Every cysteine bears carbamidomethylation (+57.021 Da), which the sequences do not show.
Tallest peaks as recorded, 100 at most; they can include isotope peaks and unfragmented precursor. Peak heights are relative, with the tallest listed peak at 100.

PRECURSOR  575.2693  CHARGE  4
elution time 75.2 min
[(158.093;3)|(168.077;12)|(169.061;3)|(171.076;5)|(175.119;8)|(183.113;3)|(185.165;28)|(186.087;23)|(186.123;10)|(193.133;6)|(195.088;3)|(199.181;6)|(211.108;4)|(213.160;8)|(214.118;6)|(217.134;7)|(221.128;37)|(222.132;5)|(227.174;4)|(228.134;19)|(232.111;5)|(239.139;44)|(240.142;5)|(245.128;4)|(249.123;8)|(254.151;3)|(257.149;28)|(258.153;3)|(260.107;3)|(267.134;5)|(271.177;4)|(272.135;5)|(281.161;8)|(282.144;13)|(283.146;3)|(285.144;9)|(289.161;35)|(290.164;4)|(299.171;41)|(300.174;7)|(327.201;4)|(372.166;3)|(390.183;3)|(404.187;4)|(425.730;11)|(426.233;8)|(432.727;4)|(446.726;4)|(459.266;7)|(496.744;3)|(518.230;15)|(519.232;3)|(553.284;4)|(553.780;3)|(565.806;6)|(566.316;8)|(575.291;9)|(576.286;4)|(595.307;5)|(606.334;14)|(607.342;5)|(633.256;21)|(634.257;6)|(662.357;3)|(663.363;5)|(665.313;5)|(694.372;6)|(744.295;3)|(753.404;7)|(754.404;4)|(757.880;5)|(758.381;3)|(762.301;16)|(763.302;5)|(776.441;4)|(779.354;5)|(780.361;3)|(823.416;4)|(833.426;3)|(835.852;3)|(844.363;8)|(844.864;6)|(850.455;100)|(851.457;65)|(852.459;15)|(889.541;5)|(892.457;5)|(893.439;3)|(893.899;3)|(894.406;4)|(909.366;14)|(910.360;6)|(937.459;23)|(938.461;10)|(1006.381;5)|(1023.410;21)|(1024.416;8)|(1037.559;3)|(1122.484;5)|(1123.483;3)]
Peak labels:
ion	m/z
y(1)-NH3	158.09
y(1)	175.12
a(2)	257.15
a(2) 13C	258.15
b(2)-H2O	267.13
y(2)-NH3	272.14
b(2)	285.14
y(2)	289.16
y(2) 13C	290.16
int(INV)	327.20
int(HSF)	372.17
y(3)	404.19
b(8)(2+)	446.73
y(4)	518.23
y(4) 13C	519.23
y(5)	633.26
y(5) 13C	634.26
y(6)-H2O	744.30
y(6)	762.30
y(6) 13C	763.30
y(14)-NH3(2+)	835.85
y(14)(2+)	844.36
y(14)(2+) 13C	844.86
b(8)	892.46
y(15)(2+)	893.90
y(15)(2+) 13C	894.41
y(7)	909.37
y(8)-NH3	1006.38
y(8)	1023.41
y(8) 13C	1024.42
y(9)	1122.48
y(9) 13C	1123.48
Match: [+42.0106]-EIINVGHSFHVNFEDNDNR - more likely than not

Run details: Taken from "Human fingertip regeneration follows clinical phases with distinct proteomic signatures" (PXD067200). This one is from Homo sapiens. Recorded for this sample: material: wound fluid; clinical group: fingertip amputation wound; treatment: silicone finger cap. Proteolytic enzyme: trypsin. Spectra from Q Exactive HF.